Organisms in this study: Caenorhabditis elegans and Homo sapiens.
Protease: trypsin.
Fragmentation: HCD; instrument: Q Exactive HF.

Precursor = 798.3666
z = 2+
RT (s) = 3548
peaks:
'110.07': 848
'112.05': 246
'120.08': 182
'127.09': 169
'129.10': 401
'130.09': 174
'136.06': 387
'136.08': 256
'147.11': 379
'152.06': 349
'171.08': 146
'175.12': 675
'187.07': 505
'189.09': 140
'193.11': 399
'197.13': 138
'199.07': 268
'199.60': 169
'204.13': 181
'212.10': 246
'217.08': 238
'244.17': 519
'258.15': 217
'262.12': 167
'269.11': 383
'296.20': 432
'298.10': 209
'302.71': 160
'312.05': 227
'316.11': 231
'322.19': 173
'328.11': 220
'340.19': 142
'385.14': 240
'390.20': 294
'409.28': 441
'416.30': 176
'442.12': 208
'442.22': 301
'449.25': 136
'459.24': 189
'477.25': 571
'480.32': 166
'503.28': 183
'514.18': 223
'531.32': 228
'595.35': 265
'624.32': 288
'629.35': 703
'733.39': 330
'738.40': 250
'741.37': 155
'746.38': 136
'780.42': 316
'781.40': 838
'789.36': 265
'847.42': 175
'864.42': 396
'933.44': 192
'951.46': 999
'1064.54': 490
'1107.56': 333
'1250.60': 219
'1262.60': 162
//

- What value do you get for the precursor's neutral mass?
  1594.719 Da, calculated as (m/z − 1.00728) × 2.

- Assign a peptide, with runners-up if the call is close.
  {"ESEGELSMSDDRLK": "99%"}

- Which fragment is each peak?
  129.10 y1-H2O
130.09 y1-NH3
147.11 y1
189.09 a2
199.07 b2-H2O
217.08 b2
298.10 internal-EGE-H2O
316.11 internal-EGE
328.11 b3-H2O
385.14 b4-H2O
416.30 y3
514.18 b5-H2O
531.32 y4
733.39 y6
789.36 precursor-H2O^2
864.42 y7
933.44 y8-H2O
951.46 y8
1064.54 y9
1250.60 y11

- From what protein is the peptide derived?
  Cysteine--tRNA ligase, cytoplasmic (cars-1, O76618, Caenorhabditis elegans), residues 461 to 474.

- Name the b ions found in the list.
  b2.